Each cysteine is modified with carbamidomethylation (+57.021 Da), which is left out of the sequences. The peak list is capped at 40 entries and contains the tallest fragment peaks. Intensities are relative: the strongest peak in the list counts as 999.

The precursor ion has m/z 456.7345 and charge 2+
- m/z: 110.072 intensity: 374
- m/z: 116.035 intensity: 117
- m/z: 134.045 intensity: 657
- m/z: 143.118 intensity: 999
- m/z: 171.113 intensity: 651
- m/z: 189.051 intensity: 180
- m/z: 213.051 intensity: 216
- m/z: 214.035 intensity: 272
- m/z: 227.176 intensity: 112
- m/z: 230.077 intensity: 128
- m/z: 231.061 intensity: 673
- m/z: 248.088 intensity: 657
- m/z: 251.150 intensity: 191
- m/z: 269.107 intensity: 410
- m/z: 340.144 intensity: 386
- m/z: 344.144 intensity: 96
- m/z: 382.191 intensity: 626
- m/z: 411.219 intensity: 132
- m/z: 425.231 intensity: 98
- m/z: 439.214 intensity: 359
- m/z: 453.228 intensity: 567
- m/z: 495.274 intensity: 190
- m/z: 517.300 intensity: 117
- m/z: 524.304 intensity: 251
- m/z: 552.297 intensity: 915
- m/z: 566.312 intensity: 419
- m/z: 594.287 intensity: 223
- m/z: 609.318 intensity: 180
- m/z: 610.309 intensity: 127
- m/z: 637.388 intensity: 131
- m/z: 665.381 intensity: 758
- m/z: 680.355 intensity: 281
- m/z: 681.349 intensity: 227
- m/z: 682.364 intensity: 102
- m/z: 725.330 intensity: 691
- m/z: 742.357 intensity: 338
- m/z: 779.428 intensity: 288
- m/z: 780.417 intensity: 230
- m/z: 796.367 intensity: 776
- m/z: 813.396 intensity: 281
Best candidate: VAMHILN[Deamidated]N
Certainty: tentative
Lower-ranked matches: VAMHILNN[Deamidated] (doubtful)
Protein match: Very long-chain specific acyl-CoA dehydrogenase, mitochondrial (ACADVL, P49748)
Protein's organism: Homo sapiens
Peaks accounted for (best match):
- m/z: 110.072 intensity: 374 label: Imm-H
- m/z: 116.035 intensity: 117 label: y1-NH3+
- m/z: 134.045 intensity: 657 label: ?
- m/z: 143.118 intensity: 999 label: a2+
- m/z: 171.113 intensity: 651 label: b2+
- m/z: 189.051 intensity: 180 label: ?
- m/z: 213.051 intensity: 216 label: ?
- m/z: 214.035 intensity: 272 label: ?
- m/z: 227.176 intensity: 112 label: IL internal
- m/z: 230.077 intensity: 128 label: y2-H2O+
- m/z: 231.061 intensity: 673 label: y2-NH3+
- m/z: 248.088 intensity: 657 label: y2+
- m/z: 251.150 intensity: 191 label: HI internal
- m/z: 269.107 intensity: 410 label: MH internal
- m/z: 340.144 intensity: 386 label: AMH internal
- m/z: 344.144 intensity: 96 label: y3-NH3+
- m/z: 382.191 intensity: 626 label: b7-NH3++
- m/z: 411.219 intensity: 132 label: a4+
- m/z: 425.231 intensity: 98 label: ?
- m/z: 439.214 intensity: 359 label: b4+
- m/z: 453.228 intensity: 567 label: AMHI internal
- m/z: 495.274 intensity: 190 label: MHIL internal
- m/z: 517.300 intensity: 117 label: ?
- m/z: 524.304 intensity: 251 label: a5+
- m/z: 552.297 intensity: 915 label: b5+
- m/z: 566.312 intensity: 419 label: ?
- m/z: 594.287 intensity: 223 label: y5-NH3+
- m/z: 609.318 intensity: 180 label: ?
- m/z: 610.309 intensity: 127 label: ?
- m/z: 637.388 intensity: 131 label: a6+
- m/z: 665.381 intensity: 758 label: b6+
- m/z: 680.355 intensity: 281 label: ?
- m/z: 681.349 intensity: 227 label: ?
- m/z: 682.364 intensity: 102 label: ?
- m/z: 725.330 intensity: 691 label: y6-NH3+
- m/z: 742.357 intensity: 338 label: y6+
- m/z: 779.428 intensity: 288 label: ?
- m/z: 780.417 intensity: 230 label: ?
- m/z: 796.367 intensity: 776 label: y7-NH3+
- m/z: 813.396 intensity: 281 label: y7+

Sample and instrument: Sample organism: Homo sapiens. Acquired with HCD fragmentation.